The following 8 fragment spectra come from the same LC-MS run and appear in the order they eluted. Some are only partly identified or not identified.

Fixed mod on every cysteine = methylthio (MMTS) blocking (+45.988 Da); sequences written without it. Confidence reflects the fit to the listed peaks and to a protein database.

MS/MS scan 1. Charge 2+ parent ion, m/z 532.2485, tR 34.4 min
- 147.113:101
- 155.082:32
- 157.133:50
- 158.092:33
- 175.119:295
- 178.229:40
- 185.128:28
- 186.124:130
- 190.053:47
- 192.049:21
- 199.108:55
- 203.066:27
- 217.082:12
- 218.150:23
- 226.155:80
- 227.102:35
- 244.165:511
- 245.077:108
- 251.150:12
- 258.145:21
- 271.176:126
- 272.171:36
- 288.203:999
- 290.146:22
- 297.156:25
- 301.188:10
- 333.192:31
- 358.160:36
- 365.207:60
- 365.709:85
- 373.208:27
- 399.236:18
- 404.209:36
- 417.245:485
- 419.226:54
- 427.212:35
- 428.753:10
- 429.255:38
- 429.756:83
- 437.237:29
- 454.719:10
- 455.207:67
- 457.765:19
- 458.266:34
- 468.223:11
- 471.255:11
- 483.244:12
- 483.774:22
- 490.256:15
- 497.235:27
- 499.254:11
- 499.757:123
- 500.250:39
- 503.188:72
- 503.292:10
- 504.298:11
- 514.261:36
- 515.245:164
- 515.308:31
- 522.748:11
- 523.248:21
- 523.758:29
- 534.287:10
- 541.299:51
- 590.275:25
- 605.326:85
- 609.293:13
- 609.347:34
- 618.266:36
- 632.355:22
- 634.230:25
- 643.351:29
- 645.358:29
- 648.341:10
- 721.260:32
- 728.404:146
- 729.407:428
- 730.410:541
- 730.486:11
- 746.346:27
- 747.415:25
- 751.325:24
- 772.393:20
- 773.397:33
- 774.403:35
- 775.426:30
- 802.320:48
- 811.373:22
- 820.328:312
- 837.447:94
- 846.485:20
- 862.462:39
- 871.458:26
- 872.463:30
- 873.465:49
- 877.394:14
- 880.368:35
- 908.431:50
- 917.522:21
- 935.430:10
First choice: VSMHYSDPK
Probability correct: 98%
Theoretical neutral mass: 1062.4804 Da | Share of listed intensity explained: 18% | Protein's organism: Mus musculus
Annotation:
ion	m/z
y2	244.17
b7	820.33
y1	147.11
y2-H2O	226.16
b4	455.21
b7-H2O	802.32
b5	618.27
a4	427.21
y6	746.35
a5	590.28
y7	877.39
y5	609.29

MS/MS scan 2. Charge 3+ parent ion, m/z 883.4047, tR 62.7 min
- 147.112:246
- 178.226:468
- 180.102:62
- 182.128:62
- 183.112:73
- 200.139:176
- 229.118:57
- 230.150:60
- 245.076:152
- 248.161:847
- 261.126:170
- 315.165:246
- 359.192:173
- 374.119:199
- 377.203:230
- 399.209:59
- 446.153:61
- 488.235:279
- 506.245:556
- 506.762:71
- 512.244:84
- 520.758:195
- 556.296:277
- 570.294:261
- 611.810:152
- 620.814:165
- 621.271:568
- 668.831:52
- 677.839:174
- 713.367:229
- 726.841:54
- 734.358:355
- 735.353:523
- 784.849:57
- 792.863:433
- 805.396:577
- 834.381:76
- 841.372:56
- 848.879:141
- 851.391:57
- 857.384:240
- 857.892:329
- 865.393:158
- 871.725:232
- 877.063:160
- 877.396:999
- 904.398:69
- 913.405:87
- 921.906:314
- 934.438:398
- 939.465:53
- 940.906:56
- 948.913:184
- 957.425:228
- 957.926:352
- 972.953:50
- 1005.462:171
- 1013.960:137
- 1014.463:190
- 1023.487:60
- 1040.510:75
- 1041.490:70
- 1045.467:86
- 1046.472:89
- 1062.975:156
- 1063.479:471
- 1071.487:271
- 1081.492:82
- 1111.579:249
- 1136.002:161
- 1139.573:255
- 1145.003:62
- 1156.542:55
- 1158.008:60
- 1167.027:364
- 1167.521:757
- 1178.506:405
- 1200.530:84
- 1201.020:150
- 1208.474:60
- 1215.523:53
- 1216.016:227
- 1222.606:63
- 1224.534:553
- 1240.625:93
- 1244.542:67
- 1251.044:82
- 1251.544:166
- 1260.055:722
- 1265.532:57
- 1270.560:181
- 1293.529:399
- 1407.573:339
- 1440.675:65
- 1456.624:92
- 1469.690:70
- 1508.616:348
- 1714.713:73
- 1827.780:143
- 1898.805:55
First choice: KAN[+0.9840]GNARPETVTNDDEEALDEETK picked at isotope +1
Probability correct: 85%
Theoretical neutral mass: 2646.1893 Da | Share of listed intensity explained: 86% | Protein's organism: Mus musculus
Annotation:
ion	m/z
prec-NH3^3	877.40
y2	248.16
y21^2 13C	1167.52
y23^2	1260.06
y7	805.40
y5	621.27
y4	506.25
y22^2	1224.53
b14^2	735.35
y9	1063.48
b15^2	792.86
y10	1178.51
y11	1293.53
y8	934.44
y21^2	1167.03
y6	734.36
b18^2 13C	957.93
y13	1508.62
y12	1407.57
b16^2 13C	857.89
b17^2	921.91
y4-H2O	488.24
b20^2	1071.49
b11^2	570.29
b11	1139.57
a11	1111.58
b3	315.17
y1	147.11
b16^2	857.38
y3	377.20
b7	713.37
b18^2	957.43
y22-NH3^2	1216.02
internal-DEE	374.12
b10^2	520.76
b19^2 13C	1014.46
b18-NH3^2	948.91
b2	200.14
b13^2	677.84
y3-H2O	359.19
b19-NH3^2	1005.46
y23-NH3^2	1251.54
b12^2	620.81
b21^2	1136.00
prec-H2O^3	877.06
b20-NH3^2	1062.98
internal-DE	245.08
b12-H2O^2	611.81
b16-NH3^2	848.88
b19^2	1013.96
b12	1240.63
y9-H2O 13C	1046.47
b17-NH3^2	913.41
y9-H2O	1045.47
b10-NH3^2	512.24
b22^2	1200.53
b23^2	1251.04
y19^2	1081.49
b10	1040.51
b2-NH3	183.11
b14	1469.69
b12-H2O	1222.61
y3-H2O^2	180.10
b2-H2O	182.13
internal-TNDD	446.15
b10-NH3	1023.49
y21-H2O^2	1158.01
y2-H2O	230.15
internal-GNAR	399.21
internal-LD	229.12
b14-NH3^2	726.84
b9	939.47
y22-H2O^2	1215.52
b13-H2O^2	668.83

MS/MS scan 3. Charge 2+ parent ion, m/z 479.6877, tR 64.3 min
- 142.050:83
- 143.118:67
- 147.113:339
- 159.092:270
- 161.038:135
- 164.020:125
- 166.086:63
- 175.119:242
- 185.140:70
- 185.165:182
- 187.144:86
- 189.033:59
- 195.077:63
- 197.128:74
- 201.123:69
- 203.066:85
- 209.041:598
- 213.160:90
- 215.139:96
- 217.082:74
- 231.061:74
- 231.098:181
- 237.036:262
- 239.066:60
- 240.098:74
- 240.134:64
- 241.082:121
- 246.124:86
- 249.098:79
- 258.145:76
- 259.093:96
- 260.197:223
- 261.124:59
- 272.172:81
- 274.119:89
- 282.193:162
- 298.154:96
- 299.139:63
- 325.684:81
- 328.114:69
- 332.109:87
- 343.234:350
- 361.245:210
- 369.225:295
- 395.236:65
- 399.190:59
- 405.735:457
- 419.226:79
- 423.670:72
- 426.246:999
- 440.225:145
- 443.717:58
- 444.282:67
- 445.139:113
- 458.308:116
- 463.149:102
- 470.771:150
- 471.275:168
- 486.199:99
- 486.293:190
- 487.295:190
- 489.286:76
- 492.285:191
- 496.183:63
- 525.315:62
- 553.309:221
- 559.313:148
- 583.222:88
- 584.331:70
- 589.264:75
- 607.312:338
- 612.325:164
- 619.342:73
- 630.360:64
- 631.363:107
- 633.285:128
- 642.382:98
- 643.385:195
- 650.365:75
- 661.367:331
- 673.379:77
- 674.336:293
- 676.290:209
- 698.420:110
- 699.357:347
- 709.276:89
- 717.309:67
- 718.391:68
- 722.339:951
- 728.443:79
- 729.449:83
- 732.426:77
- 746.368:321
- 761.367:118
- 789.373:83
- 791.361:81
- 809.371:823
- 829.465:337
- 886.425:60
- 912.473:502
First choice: CSDDMTLK
Probability correct: 99%
Theoretical neutral mass: 957.3606 Da | Share of listed intensity explained: 27%
Annotation:
ion	m/z
y6	722.34
y7	809.37
a2	209.04
y3-H2O	343.23
y1	147.11
y5	607.31
b2	237.04
y2	260.20
y3	361.25
y4	492.29
internal-DDMT	463.15
y7-H2O	791.36

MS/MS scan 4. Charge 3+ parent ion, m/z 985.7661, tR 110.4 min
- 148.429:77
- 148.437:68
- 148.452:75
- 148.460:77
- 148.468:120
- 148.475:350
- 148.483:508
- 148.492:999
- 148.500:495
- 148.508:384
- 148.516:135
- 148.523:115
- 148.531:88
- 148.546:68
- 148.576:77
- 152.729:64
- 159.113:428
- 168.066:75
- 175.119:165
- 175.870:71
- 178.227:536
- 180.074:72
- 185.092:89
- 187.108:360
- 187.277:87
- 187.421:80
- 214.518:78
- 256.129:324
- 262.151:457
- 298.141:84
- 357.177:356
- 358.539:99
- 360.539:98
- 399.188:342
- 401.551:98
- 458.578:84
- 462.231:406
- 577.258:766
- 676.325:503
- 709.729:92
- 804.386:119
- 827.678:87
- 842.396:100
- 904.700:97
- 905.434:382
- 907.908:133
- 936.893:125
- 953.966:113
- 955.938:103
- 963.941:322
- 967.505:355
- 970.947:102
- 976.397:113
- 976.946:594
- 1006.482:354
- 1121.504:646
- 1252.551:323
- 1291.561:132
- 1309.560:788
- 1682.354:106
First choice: SVSTPSVDLSQDGDQEGMDTTQVDAESR picked at isotope +1
Probability correct: 90%
Theoretical neutral mass: 2953.2731 Da | Share of listed intensity explained: 48% | Protein's organism: Mus musculus
Annotation:
ion	m/z
y12	1309.56
y5	577.26
y10	1121.50
y6	676.33
y2	262.15
a2	159.11
y4	462.23
y8	905.43
b2	187.11
b4-H2O	357.18
y9	1006.48
internal-PSVD	399.19
b3-H2O	256.13
y11	1252.55
y1	175.12
y12-H2O	1291.56
y7	804.39
internal-PS	185.09

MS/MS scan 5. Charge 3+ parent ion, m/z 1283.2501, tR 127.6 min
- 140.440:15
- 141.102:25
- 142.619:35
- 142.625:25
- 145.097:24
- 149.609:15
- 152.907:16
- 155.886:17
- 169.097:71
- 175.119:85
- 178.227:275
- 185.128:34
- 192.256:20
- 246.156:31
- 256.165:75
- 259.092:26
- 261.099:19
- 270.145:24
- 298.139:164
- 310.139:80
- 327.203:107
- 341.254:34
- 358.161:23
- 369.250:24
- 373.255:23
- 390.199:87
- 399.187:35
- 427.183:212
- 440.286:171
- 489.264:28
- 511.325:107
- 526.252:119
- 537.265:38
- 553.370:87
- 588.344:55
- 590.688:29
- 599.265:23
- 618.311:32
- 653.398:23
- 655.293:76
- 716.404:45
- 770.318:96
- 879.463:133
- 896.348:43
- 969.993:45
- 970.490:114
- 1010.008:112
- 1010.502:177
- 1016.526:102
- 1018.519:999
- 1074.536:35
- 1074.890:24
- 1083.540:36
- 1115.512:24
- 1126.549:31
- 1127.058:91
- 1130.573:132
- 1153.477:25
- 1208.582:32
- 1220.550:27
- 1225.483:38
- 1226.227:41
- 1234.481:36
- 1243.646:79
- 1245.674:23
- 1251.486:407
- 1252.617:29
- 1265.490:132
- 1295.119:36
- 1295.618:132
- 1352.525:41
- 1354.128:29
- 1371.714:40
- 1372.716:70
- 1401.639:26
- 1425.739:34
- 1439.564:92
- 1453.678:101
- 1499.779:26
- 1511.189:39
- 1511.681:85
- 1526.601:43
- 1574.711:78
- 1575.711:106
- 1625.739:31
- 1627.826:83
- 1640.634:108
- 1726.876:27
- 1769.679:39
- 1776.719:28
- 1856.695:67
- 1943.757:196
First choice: ATPAEEVEDSNDSSYSEPPDVQQQLNHYQSAALAR picked at isotope +1
Probability correct: 80%
Close rivals: ATPAEEVEDSN[+0.9840]DSSYSEPPDVQQQLNHYQSAALAR, 15%
Either deamidation, or the instrument picked a heavier isotope.
Annotation, assuming the first:
ion	m/z
y18^2	1018.52
internal-PAEE	427.18
y18-NH3^2 13C	1010.50
internal-PAE	298.14
y8	879.46
y23^2 13C	1295.62
y10	1130.57
internal-PAEEV	526.25
y17^2 13C	970.49
y18-NH3^2	1010.01
internal-AALA	327.20
y9	1016.53
y20^2 13C	1127.06
y1	175.12
y14	1627.83
internal-PPD	310.14
y11	1243.65
internal-PAEEVE	655.29
internal-AAL	256.17
y12 13C	1372.72
y6	588.34
y7	716.40
y17^2	969.99
y12	1371.71
internal-PPDVQ	537.27
y23^2	1295.12
y19-NH3^2	1074.54
internal-TPAE	399.19
y20^2	1126.55
y2	246.16
y13	1499.78
a2	145.10
b3	270.15
internal-EEV	358.16
b6	599.27

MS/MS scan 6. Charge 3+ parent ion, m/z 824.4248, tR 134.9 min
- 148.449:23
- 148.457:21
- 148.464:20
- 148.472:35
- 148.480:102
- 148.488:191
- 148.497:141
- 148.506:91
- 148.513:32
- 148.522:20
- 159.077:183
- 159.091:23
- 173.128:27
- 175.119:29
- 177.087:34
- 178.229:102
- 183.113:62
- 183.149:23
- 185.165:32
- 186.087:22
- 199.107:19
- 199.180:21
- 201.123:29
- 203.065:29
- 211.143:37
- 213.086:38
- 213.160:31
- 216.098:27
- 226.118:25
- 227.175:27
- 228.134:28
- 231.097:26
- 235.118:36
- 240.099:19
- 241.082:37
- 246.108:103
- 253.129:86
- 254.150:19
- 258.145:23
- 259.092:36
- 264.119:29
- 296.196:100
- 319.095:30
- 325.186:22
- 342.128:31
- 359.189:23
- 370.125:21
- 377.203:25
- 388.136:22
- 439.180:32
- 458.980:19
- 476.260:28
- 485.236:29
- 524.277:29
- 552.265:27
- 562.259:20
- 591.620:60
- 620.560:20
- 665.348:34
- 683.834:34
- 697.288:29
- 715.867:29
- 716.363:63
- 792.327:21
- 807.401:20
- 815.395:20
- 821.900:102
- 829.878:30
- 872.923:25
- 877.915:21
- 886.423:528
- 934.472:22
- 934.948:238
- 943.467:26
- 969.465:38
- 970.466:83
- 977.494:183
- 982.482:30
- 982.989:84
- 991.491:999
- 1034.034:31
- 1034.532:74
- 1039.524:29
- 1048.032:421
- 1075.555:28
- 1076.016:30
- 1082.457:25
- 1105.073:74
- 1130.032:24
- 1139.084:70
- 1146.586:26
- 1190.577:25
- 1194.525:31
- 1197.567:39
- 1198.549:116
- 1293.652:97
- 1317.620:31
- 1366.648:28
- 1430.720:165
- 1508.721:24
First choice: LPGHAGSINEVAFHPDEPIILSAS
Probability correct: 99%
Theoretical neutral mass: 2470.2492 Da | Share of listed intensity explained: 59% | Protein's organism: Mus musculus
Annotation:
ion	m/z
b19^2	991.49
b17^2	886.42
b20^2	1048.03
b18^2	934.95
y2-H2O	159.08
b14	1430.72
y3-H2O	246.11
b16^2	821.90
b13	1293.65
y20^2 13C	1034.53
b22-H2O^2	1139.08
internal-SI-H2O	183.11
internal-PD	213.09
b2	211.14
internal-HP	235.12
y2	177.09
internal-PDEPII	665.35
internal-PDEP	439.18
y20^2	1034.03
internal-PDE	342.13
b19-H2O^2	982.48
b20-NH3^2	1039.52
b14^2	715.87
internal-SI	201.12
y3	264.12
internal-IN	228.13
b5	476.26
b11	1075.56
internal-PDEPI	552.27
internal-II	227.18
internal-SI-CO	173.13
internal-AGS	216.10
b12	1146.59
y4	377.20
internal-GSI	258.15
y4-H2O	359.19
a2	183.15
b17-NH3^2	877.92
internal-II-CO	199.18

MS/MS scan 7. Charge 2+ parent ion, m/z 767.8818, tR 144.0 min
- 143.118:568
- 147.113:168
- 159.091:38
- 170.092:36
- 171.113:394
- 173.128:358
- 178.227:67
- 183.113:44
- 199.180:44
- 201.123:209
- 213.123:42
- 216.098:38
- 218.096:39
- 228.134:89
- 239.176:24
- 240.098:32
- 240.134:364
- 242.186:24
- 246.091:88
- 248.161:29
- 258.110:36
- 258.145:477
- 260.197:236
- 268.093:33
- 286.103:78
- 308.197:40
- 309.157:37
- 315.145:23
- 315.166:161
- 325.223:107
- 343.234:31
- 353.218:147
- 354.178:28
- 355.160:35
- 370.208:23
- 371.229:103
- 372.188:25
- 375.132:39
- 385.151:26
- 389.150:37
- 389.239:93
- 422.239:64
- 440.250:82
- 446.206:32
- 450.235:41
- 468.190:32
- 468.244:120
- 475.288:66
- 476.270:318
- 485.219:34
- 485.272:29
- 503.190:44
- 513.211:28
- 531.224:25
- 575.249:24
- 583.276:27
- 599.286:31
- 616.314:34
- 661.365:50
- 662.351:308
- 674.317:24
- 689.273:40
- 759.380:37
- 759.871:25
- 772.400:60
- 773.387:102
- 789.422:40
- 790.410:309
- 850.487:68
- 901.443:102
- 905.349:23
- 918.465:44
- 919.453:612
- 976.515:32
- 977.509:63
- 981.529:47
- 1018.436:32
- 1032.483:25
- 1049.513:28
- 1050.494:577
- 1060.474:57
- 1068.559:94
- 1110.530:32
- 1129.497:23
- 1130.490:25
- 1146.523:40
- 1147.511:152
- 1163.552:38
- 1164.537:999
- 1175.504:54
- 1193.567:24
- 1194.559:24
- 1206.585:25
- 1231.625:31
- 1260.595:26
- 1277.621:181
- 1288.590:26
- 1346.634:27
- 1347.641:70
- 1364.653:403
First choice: GISLNMEQWSQ[+0.9840]LK
Probability correct: 99%
Theoretical neutral mass: 1533.7497 Da | Share of listed intensity explained: 80% | Protein's organism: Mus musculus
Annotation:
ion	m/z
y9	1164.54
y7	919.45
y8	1050.49
a2	143.12
b3	258.15
y11	1364.65
b2	171.11
b3-H2O	240.13
internal-IS-CO	173.13
y4	476.27
y6	790.41
y5	662.35
y2	260.20
internal-IS	201.12
y10	1277.62
y1	147.11
internal-SLN	315.17
y9-NH3	1147.51
b4-H2O	353.22
b5-NH3	468.24
b4	371.23
y6-NH3	773.39
y7-H2O	901.44
y3	389.24
internal-LN	228.13
internal-NM	246.09
y6-H2O	772.40
internal-NMEQ	503.19
internal-IS-H2O	183.11
b10	1146.52
internal-NM-CO	218.10
internal-NME	375.13
imm. W	159.09
internal-MEQ	389.15
internal-EQ	258.11
b6	616.31
internal-SLNM	446.21
internal-EQ-H2O	240.10
b6-NH3	599.29
a4	343.23
b5	485.27
y11-H2O	1346.63
y10-NH3	1260.60
internal-EQWS	531.22
y8-H2O	1032.48
y11-NH3^2	674.32
y2-H2O	242.19
b10-NH3	1129.50
internal-QW	315.15

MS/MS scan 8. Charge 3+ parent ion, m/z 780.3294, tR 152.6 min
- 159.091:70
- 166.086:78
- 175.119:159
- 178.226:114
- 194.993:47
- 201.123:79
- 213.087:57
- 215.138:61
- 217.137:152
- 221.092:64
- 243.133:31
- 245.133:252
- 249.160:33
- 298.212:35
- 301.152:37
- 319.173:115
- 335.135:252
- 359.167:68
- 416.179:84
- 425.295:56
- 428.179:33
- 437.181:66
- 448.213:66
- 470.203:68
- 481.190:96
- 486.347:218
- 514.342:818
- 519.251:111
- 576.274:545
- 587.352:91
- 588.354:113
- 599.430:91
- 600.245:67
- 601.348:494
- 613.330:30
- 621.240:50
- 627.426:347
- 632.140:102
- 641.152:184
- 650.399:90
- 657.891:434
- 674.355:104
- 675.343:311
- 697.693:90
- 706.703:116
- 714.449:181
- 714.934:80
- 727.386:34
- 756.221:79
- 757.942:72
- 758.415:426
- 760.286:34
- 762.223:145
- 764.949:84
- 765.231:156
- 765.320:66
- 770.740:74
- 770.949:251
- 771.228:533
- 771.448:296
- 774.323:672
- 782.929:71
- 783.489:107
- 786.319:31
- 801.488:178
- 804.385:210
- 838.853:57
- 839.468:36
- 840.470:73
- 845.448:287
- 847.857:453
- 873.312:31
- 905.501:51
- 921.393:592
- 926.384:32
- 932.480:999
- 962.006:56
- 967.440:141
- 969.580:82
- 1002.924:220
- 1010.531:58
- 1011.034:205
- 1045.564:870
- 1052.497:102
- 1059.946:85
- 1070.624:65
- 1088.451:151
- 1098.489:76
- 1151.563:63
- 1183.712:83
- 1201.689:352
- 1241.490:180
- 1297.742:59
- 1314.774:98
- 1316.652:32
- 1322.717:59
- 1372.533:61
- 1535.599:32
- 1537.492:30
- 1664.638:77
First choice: YGNYFFPGTGDMYEVGAESGR plus a sodium ion in place of a proton (+21.982 Da), site not determined
Probability correct: 90%
Protein's organism: Mus musculus
Annotation:
ion	m/z
y15^2	774.32
y17^2	921.39
y6	576.27
y16^2	847.86
y7	675.34
b3	335.14
y18^2	1002.92
y8	804.39
b11	1241.49
y1	175.12
y20^2	1088.45
y9	967.44
y3	319.17
y5	519.25
y19^2	1059.95
b14	1664.64
y10	1098.49
y4	448.21
y15-H2O^2	765.32
b2	221.09
b12	1372.53
y16-H2O^2	838.85
b13	1535.60

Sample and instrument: Material from Mus musculus was analysed. Sample conditions: strain: TSGFP trophoblast stem cell line; material: trophoblast stem cells; genotype: Tbl1x-3xFlag overexpression; treatment: PD0325901; dose: 3 µM; extract: anti-FLAG co-immunoprecipitation of nuclear extract, on-bead digest; method: Orbitrap Fusion Lumos. Proteins were digested with trypsin. How were the ions fragmented? By HCD.